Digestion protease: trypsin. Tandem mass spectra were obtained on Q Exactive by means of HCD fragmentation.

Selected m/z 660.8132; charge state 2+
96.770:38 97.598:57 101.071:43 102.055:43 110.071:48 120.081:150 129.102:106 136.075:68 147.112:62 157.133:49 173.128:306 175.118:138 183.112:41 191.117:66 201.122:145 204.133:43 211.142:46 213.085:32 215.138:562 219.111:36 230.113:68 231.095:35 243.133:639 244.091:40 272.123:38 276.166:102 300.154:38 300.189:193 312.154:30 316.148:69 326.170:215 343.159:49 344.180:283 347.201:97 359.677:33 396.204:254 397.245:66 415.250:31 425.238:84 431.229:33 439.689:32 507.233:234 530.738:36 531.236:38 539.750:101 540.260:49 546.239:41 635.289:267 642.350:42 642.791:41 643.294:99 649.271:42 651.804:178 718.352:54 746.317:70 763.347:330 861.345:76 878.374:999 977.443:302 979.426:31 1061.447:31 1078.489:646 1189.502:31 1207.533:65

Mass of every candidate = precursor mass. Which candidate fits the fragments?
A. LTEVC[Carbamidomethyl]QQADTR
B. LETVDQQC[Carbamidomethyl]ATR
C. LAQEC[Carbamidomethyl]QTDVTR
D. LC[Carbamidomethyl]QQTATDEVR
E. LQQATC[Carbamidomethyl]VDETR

LETVDQQC[Carbamidomethyl]ATR, labeled B. A count of matched b and y ions gives 10 for A, 14 for B, 3 for C, 3 for D and 3 for E.

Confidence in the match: confident
Interpreted peaks: {"101.071": "imm. Q", "102.055": "imm. E", "173.128": "int. TV-CO", "175.118": "y1", "183.112": "int. TV-H2O", "201.122": "int. TV", "213.085": "int. ET-H2O", "215.138": "a2", "231.095": "int. ET", "243.133": "b2", "244.091": "int. DQ", "276.166": "y2", "316.148": "int. TVD", "326.170": "b3-H2O", "343.159": "int. VDQ", "344.180": "b3", "347.201": "y3", "425.238": "b4-H2O", "439.689": "y7²⁺", "507.233": "y4", "530.738": "y9-H2O²⁺", "531.236": "y9-NH3²⁺", "539.750": "y9²⁺", "540.260": "b5-H2O", "635.289": "y5", "651.804": "prec-H2O²⁺", "746.317": "y6-NH3", "763.347": "y6", "861.345": "y7-NH3", "878.374": "y7", "977.443": "y8", "1078.489": "y9", "1207.533": "y10"}